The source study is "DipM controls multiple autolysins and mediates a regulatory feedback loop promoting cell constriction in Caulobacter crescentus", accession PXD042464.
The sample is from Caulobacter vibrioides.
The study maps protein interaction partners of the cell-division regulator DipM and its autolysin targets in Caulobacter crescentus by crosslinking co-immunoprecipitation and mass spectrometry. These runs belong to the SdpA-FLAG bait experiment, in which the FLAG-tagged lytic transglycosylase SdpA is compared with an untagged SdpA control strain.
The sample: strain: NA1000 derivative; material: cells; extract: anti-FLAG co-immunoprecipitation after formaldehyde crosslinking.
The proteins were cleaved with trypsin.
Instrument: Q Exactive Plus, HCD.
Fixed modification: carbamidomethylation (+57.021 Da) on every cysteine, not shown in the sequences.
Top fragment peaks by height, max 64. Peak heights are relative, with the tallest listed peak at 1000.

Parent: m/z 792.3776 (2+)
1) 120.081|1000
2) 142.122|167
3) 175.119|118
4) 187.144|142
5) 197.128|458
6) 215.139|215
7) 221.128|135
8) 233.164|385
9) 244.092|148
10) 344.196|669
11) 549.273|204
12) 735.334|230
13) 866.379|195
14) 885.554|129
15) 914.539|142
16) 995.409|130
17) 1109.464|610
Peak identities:
| m/z | ion |
|---|---|
| 120.081 | F immonium |
| 187.144 | a2 |
| 197.128 | b2-H2O |
| 215.139 | b2 |
| 244.092 | internal NE |
| 344.196 | b3-H2O |
| 549.273 | y4 |
| 735.334 | y6 |
| 866.379 | y7 |
| 995.409 | y8 |
| 1109.464 | y9 |
Candidates:
- ITFINEMADLCEK, 99%
Modifications: only the fixed ones
Theoretical neutral mass: 1582.7371 Da
Precursor mass error: +2.2 ppm
Matched intensity: 79%
Bonds covered: 6 of 12
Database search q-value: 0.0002
Precursor neutral mass: 1582.741 Da
Order not fixed by the main ion series: I1-T2, F3-I4, A8-D9, L10-K13